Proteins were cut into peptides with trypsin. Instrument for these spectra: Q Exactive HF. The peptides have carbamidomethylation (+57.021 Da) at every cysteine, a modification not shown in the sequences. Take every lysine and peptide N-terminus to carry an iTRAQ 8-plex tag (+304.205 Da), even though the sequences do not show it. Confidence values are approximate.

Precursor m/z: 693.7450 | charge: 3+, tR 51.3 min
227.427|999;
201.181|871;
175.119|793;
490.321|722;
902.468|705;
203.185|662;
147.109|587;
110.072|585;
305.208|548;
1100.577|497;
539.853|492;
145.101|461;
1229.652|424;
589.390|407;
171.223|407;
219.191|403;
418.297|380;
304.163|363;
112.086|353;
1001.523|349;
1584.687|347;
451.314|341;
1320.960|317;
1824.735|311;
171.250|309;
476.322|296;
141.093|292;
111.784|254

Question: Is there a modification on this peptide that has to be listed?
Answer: The answer is no.

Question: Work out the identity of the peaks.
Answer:
y1 +R	175.119
y2 +E	304.163
y7	902.468
y8 +V	1001.523
y9 +V	1100.577
y10 +E	1229.652
b1 +L	418.297
b3^2 +KE	490.321
b4^2 +V	539.853
b5^2 +V	589.390
imm R-NH3	112.086

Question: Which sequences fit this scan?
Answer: LKEVVLQVEEER - 99%